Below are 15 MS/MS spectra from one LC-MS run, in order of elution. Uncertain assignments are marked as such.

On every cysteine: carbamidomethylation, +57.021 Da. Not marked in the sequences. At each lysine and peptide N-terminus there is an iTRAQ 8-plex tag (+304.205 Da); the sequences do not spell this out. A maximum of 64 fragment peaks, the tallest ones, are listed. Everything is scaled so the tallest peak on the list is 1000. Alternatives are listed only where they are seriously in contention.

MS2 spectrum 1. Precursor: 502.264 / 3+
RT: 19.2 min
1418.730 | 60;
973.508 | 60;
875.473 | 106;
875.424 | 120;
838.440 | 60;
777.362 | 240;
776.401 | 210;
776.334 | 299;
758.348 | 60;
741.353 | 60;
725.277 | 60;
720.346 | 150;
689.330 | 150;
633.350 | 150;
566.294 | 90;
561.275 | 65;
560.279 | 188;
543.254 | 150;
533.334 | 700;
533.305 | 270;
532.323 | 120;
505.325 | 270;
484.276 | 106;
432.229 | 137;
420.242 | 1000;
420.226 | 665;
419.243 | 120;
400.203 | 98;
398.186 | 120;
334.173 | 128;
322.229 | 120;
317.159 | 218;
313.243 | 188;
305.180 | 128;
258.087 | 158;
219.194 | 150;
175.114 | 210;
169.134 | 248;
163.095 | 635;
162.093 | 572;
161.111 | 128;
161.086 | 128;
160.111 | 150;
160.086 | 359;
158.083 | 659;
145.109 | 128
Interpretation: DLPVSEQQER (secure, 99%)
Elemental formula: C56[13C]7H105N18[15N]O23 | Observed mass: 1503.770 Da
Labelled peaks: b1 (420.242); y3 (432.229); a2 (505.325); b2 (533.334); y4-NH3 (543.254); y4 (560.279); y5 (689.330); y6-H2O (758.348); y7 (875.424)

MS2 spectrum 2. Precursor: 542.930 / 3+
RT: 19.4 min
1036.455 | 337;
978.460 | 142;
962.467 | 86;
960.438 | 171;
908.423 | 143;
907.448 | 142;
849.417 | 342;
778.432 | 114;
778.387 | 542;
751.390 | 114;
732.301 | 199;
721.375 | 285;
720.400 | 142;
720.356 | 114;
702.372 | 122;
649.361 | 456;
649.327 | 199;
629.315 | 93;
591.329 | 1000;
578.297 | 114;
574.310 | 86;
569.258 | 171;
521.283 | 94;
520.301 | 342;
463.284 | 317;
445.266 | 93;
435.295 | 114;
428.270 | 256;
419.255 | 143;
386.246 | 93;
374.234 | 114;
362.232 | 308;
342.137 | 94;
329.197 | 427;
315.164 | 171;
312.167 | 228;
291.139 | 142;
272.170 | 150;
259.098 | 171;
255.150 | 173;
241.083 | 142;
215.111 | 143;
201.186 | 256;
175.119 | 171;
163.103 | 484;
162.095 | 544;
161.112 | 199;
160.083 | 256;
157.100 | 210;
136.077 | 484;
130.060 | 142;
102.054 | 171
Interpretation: GTGEEEEYVGPR (secure, 99%)
Elemental formula: C62[13C]7H107N18[15N]O26 | Observed mass: 1625.768 Da
Labelled peaks: imm(E) (102.054); imm(Y) (136.077); y1 (175.119); y2-NH3 (255.150); y2 (272.170); y3-NH3 (312.167); y3 (329.197); b1 (362.232); a2 (435.295); b2-H2O (445.266); b2 (463.284); b3 (520.301); y5 (591.329); y6 (720.356); b5 (778.387); y7 (849.417); b6 (907.448); y8-H2O (960.438); y8 (978.460); b7 (1036.455)

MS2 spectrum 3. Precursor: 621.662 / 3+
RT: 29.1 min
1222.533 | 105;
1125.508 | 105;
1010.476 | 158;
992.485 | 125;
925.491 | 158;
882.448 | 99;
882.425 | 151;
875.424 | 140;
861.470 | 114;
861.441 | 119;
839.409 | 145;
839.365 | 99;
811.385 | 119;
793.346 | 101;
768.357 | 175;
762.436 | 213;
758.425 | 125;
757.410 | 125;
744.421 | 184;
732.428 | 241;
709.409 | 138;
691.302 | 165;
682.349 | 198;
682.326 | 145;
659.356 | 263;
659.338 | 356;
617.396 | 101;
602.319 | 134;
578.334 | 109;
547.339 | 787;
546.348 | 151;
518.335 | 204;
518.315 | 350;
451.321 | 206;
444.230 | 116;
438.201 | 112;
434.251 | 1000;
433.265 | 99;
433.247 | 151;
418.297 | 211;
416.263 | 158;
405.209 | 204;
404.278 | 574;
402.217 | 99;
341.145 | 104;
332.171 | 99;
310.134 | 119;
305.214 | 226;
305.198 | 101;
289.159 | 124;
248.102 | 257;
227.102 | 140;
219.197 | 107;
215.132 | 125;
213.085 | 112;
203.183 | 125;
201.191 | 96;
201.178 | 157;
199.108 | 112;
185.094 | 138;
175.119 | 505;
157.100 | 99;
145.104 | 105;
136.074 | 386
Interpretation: VLGTSPEAIDSAENR (favoured, 75%)
Observed mass: 1861.964 Da
Labelled peaks: y1 (175.119); y2 (289.159); tag ion (305.214); b1 (404.278); y6 (691.302); y8 (875.424)

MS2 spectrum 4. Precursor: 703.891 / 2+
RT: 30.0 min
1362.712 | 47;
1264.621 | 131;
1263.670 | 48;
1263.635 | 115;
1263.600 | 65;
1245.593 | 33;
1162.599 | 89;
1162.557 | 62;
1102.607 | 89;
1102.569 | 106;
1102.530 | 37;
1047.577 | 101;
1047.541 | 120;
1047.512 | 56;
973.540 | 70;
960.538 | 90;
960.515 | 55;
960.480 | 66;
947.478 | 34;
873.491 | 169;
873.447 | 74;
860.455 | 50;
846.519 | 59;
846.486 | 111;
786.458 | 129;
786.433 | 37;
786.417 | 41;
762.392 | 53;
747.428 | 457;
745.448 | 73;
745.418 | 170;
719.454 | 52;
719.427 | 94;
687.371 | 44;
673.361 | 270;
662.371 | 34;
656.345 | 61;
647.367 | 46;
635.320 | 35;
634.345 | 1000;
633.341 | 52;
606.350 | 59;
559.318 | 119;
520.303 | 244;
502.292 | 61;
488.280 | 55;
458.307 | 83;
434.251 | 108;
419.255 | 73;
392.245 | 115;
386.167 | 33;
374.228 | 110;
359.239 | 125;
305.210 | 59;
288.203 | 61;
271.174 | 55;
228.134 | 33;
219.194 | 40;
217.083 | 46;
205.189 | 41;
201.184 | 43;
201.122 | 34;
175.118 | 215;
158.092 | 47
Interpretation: EIDGGLETLR (probable, 90%)
Elemental formula: C53[13C]7H103N16[15N]O21 | Observed mass: 1405.767 Da
Labelled peaks: y1-NH3 (158.092); y1 (175.118); y2-NH3 (271.174); y2 (288.203); b1 (434.251); b3 (662.371); y7 (745.418); y8 (860.455); y9 (973.540)

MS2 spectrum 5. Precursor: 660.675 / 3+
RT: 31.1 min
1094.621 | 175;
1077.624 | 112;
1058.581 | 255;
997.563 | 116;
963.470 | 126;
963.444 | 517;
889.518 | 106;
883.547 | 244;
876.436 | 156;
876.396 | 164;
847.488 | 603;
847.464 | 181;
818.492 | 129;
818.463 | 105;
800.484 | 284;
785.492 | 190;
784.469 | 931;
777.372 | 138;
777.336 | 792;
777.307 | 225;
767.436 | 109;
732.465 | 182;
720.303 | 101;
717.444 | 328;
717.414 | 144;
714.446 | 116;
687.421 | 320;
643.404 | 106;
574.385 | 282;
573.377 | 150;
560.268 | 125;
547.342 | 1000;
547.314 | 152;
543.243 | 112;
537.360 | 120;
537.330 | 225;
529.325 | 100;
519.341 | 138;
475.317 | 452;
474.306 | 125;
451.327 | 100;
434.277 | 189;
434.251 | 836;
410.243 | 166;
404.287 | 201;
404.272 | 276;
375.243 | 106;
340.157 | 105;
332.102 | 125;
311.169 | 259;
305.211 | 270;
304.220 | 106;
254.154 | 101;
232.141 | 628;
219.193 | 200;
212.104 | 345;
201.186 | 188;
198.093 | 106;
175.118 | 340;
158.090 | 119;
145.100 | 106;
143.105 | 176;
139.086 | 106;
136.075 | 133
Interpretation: EILGTAQSVGCNVDGR (secure, 99%)
Elemental formula: C74[13C]7H138N25[15N]O29S | Observed mass: 1979.003 Da
Labelled peaks: y1-NH3 (158.090); y1 (175.118); y2 (232.141); tag ion (305.211); int(GCN) (332.102); b1 (434.251); a2 (519.341); b2-H2O (529.325); y5-NH3 (543.243); b2 (547.342); y5 (560.268); b4 (717.444); y6 (720.303); y7 (777.336); b5-H2O (800.484); b5 (818.492); y8 (876.396); b6 (889.518); y9 (963.444)

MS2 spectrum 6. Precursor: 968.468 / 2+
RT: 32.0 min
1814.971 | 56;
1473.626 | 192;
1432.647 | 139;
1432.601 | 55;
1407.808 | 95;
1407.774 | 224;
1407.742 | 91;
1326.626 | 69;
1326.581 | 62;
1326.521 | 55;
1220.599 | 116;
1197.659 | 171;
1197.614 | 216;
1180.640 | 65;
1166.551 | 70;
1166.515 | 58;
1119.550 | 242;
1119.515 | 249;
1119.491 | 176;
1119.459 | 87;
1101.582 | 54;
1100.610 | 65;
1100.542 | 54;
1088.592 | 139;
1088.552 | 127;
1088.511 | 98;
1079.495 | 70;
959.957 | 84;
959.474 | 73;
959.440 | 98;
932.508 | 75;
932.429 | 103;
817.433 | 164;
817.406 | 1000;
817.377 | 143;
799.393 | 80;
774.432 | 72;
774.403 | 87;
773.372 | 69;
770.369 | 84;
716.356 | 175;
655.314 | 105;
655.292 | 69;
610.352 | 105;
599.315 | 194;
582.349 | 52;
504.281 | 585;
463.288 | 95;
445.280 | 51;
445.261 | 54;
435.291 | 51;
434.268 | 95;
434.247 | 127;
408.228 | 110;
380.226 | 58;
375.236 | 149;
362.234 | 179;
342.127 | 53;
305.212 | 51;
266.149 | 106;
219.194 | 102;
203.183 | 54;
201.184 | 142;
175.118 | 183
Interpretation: GTFCSFDTPDESIR (secure, 99%)
Elemental formula: C76[13C]7H126N21[15N]O29S | Observed mass: 1934.921 Da
Labelled peaks: y1 (175.118); tag ion (305.212); int(PDE) (342.127); b1 (362.234); y3 (375.236); a2 (435.291); b2-H2O (445.280); b2 (463.288); y4 (504.281); a3 (582.349); b3 (610.352); y6 (716.356); b4 (770.369); y7-H2O (799.393); y7 (817.406); y8 (932.429); precursor-H2O++ (959.440); precursor-NH3++ (959.957); y9 (1079.495); b7 (1119.515); y10 (1166.515); y11 (1326.581); b10 (1432.647); y12 (1473.626)

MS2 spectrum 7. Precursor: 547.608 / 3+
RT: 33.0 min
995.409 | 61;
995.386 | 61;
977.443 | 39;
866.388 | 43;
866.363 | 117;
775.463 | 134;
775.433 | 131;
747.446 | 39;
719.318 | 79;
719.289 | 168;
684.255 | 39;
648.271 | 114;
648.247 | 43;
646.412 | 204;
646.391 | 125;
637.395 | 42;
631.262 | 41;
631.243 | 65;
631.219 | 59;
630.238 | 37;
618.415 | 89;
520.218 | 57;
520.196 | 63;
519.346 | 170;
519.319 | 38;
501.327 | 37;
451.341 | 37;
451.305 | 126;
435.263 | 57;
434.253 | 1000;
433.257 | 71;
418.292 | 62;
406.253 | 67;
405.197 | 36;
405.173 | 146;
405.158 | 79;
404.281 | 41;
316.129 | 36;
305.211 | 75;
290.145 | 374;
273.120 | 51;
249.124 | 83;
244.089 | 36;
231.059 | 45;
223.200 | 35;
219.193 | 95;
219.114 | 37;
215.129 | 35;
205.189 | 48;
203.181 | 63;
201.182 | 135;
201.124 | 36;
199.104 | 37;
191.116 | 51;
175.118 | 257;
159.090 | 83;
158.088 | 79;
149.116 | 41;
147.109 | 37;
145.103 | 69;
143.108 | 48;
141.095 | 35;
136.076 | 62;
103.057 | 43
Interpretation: ELVEFAQDDDR (secure, 99%)
Elemental formula: C63[13C]7H109N18[15N]O26 | Observed mass: 1639.802 Da
Labelled peaks: y1 (175.118); int(FA-CO) (191.116); int(FA) (219.114); int(DD) (231.059); int(QD) (244.089); y2-NH3 (273.120); y2 (290.145); tag ion (305.211); y3 (405.173); a1 (406.253); b1 (434.253); a2 (519.346); y4 (520.196); a3 (618.415); y5-H2O (630.238); y5-NH3 (631.243); b3 (646.412); y5 (648.247); y6 (719.289); b4 (775.463); y7 (866.363); y8 (995.409)

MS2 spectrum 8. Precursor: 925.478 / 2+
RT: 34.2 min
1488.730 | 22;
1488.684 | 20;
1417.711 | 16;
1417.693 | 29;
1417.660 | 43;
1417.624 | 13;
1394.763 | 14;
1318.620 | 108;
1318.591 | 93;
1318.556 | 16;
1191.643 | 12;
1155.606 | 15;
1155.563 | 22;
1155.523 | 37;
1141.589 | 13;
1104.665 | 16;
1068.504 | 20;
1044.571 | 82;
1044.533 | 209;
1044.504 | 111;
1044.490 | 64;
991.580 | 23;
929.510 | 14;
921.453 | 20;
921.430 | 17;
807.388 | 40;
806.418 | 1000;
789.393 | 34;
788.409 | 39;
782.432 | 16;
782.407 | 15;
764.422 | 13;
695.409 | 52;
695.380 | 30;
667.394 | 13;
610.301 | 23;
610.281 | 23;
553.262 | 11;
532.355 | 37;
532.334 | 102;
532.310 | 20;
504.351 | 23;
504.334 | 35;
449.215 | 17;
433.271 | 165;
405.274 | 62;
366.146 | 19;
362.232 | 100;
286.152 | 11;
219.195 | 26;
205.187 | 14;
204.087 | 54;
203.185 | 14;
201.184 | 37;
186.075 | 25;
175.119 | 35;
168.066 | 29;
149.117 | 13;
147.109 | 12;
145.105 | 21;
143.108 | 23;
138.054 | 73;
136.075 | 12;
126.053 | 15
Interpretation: GAVYSFDPVGSYQR (secure, 99%)
Elemental formula: C77[13C]7H124N21[15N]O25 | Observed mass: 1848.941 Da
Labelled peaks: imm(Y) (136.075); y1 (175.119); y2-NH3 (286.152); b1 (362.232); a2 (405.274); b2 (433.271); y3-NH3 (449.215); a3 (504.351); b3 (532.334); y5 (610.301); b4 (695.409); b5-H2O (764.422); b5 (782.432); y7-H2O (788.409); y7-NH3 (789.393); y7 (806.418); y8 (921.453); b6 (929.510); b7 (1044.533); y9 (1068.504); b8 (1141.589); y10 (1155.563); y11 (1318.620); y12 (1417.660); y13 (1488.730)

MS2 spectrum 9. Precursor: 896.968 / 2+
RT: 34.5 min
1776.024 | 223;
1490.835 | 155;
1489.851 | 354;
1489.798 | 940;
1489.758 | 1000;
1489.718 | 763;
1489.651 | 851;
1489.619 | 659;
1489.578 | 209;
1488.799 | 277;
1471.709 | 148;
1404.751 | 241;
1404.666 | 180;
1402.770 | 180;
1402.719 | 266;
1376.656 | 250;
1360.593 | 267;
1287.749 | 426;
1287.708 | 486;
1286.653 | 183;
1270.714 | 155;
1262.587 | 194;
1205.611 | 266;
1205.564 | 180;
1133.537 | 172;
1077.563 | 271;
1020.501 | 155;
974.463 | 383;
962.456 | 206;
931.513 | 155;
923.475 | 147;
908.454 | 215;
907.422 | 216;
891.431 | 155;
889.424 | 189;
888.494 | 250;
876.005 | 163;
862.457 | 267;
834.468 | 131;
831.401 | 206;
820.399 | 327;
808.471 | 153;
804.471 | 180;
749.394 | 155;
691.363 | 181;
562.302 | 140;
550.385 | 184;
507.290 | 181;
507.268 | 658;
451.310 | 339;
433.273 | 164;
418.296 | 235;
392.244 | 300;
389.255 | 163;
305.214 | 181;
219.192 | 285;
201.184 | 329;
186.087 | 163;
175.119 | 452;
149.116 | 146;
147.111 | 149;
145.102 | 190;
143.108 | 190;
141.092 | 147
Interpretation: SDQNLQTALELTR (probable, 90%)
Elemental formula: C68[13C]7H129N22[15N]O27 | Observed mass: 1791.921 Da
Labelled peaks: y1 (175.119); tag ion (305.214); y3 (389.255); b1 (392.244); b2 (507.268); a5 (834.468); b5 (862.457); y8 (931.513); b10 (1404.751)

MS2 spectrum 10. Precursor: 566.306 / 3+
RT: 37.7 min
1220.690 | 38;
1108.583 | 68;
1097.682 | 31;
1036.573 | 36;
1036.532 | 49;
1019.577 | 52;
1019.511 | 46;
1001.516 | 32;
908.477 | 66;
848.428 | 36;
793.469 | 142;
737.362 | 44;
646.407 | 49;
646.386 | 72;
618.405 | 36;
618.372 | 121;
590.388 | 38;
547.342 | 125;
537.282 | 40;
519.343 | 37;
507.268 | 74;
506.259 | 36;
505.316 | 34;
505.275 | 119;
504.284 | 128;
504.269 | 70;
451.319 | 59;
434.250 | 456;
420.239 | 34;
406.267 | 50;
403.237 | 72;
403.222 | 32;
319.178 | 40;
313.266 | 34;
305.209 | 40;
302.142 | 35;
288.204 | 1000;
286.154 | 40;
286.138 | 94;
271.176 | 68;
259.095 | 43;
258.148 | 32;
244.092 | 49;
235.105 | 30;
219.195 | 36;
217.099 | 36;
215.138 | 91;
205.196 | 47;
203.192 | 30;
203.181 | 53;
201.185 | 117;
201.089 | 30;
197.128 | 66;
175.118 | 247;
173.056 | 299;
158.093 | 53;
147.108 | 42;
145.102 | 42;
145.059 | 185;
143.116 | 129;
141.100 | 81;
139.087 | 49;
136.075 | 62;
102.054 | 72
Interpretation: EALVDQAEAFSGR (probable, 95%)
Elemental formula: C66[13C]7H117N20[15N]O25 | Observed mass: 1695.896 Da
Labelled peaks: imm(E) (102.054); y1-NH3 (158.093); y1 (175.118); y3-NH3 (302.142); y3 (319.178); a1 (406.267); b1 (434.250); y5 (537.282); a3 (590.388); b3 (618.372); y7 (737.362)

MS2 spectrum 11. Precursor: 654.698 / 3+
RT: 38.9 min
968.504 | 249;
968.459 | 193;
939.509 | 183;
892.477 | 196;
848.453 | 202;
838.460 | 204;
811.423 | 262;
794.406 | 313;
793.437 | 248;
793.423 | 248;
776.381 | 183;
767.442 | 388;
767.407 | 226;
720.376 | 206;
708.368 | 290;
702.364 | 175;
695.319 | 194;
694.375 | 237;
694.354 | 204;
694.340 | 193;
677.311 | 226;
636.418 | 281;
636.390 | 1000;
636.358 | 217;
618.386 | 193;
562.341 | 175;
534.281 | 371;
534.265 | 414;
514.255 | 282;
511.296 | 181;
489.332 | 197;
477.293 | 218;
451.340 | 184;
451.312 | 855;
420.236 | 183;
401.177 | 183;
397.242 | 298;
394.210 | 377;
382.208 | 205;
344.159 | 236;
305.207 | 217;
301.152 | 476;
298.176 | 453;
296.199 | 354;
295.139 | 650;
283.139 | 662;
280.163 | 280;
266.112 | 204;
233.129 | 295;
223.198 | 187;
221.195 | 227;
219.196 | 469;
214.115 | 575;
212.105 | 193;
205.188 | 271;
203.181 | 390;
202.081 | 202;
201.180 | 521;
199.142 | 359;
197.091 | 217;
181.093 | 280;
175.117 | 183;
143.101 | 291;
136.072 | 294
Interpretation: none found
Observed mass: 1961.072 Da

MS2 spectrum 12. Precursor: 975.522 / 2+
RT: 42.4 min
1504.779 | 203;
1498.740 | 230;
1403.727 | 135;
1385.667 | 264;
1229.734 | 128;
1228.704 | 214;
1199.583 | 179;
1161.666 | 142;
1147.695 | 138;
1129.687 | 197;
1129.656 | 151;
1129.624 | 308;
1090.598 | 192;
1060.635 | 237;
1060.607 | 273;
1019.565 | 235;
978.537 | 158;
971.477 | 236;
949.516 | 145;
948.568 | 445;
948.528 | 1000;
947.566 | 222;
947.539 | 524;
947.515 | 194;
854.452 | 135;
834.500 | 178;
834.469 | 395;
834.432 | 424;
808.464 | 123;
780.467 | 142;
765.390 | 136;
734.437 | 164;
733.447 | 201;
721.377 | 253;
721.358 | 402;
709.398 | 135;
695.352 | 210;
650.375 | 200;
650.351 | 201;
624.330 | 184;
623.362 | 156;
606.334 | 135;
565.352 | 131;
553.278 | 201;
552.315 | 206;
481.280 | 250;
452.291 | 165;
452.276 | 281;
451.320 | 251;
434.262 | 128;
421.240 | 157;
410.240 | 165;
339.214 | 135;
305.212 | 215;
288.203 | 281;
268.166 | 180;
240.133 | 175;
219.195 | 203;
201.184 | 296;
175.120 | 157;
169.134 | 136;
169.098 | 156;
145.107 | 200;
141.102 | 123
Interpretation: FISVGYVDDTQFVR (probable, 90%)
Elemental formula: C83[13C]7H136N21[15N]O26 | Observed mass: 1949.029 Da
Labelled peaks: y1 (175.120); tag ion (305.212); b1 (452.276); y5 (650.351); b4-H2O (733.447); y6 (765.390); y10 (1199.583); y12 (1385.667); y13 (1498.740)

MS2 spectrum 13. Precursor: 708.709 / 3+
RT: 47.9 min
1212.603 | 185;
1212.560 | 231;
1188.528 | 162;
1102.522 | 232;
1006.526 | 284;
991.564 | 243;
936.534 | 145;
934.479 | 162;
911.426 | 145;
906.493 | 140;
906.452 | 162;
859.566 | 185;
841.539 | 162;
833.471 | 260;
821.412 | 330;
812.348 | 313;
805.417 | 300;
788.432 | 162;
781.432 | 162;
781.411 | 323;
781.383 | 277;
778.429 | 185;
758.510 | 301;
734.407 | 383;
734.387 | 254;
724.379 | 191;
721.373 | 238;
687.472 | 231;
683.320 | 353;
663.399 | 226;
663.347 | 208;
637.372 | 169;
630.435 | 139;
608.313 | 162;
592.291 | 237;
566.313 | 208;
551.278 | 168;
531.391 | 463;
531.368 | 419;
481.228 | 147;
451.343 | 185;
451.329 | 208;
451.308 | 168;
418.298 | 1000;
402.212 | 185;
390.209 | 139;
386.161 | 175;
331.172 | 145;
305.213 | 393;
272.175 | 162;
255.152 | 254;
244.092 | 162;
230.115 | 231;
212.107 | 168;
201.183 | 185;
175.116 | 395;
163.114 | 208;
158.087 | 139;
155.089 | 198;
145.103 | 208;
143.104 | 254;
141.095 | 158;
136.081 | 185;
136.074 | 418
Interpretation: LLVGATYTGYGSAFFPR (secure, 99%)
Elemental formula: C94[13C]7H150N23[15N]O26 | Observed mass: 2123.105 Da
Labelled peaks: imm(Y) (136.074); y1 (175.116); int(GAT) (230.115); y2 (272.175); tag ion (305.213); y3-NH3 (402.212); b1 (418.298); b2 (531.391); y4 (566.313); b4 (687.472); y6 (724.379); b5 (758.510); y7 (781.411); b6-H2O (841.539); b6 (859.566); y10 (1102.522)

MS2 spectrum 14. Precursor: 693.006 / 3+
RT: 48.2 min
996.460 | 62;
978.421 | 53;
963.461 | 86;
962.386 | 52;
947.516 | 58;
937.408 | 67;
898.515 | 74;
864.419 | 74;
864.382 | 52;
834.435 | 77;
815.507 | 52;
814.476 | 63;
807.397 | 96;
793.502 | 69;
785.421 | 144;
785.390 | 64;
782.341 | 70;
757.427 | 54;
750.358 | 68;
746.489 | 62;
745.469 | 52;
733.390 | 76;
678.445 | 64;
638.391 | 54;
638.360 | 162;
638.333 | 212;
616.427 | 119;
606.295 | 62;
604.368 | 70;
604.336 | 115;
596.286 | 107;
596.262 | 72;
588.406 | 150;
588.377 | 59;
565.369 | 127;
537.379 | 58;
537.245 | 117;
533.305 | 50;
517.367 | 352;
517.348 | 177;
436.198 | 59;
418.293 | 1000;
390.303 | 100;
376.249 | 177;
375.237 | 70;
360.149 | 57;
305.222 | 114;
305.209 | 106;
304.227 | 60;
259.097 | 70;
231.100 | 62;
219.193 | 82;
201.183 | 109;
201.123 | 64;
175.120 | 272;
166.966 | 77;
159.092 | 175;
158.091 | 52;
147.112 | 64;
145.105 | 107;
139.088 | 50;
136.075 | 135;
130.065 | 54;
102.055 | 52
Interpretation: AFDFLSEETEASLASR (secure, 99%)
Elemental formula: C84[13C]7H141N22[15N]O32 | Observed mass: 2075.996 Da
Labelled peaks: imm(E) (102.055); y1-NH3 (158.091); y1 (175.120); b1 (376.249); y5 (533.305); y6 (604.336); b3 (638.333); y7 (733.390); a4 (757.427); b4 (785.421); y8 (834.435); b5 (898.515); y9 (963.461)

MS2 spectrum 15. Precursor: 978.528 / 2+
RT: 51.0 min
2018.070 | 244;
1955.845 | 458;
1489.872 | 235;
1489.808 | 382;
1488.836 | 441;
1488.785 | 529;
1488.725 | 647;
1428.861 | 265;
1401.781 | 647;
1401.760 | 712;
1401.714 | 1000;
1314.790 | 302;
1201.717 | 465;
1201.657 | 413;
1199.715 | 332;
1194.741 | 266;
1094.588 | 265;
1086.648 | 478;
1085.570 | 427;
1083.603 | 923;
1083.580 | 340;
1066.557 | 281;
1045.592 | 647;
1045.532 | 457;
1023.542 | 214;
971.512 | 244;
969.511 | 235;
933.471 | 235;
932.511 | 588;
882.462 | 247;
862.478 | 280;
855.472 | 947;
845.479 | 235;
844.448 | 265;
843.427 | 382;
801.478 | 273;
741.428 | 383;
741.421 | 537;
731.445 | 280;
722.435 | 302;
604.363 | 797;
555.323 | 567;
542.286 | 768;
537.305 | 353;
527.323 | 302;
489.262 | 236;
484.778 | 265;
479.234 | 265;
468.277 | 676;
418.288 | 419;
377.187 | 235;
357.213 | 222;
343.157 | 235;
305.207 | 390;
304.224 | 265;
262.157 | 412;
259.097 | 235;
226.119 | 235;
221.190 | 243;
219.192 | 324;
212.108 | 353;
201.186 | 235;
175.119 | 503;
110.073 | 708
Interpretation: YSPEEIAMATVTALR (probable, 90%)
Elemental formula: C79[13C]7H142N21[15N]O27S | Observed mass: 1955.041 Da
Labelled peaks: y1 (175.119); y7-H2O++ (357.213); b1 (468.277); a2 (527.323); b2-H2O (537.305); y7 (731.445); y8 (862.478); precursor-H2O++ (969.511); b6 (1023.542); b7 (1094.588); y13 (1401.760); y14 (1488.785)

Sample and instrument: The origin of the sample is Felis catus. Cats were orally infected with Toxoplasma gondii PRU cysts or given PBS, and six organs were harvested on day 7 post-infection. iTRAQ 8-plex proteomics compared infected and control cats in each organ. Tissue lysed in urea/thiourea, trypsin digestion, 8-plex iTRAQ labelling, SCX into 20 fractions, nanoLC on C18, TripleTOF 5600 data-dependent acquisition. Conditions of this sample: time: 7 days post-infection. Cleavage enzyme: trypsin. Spectra from TripleTOF 5600.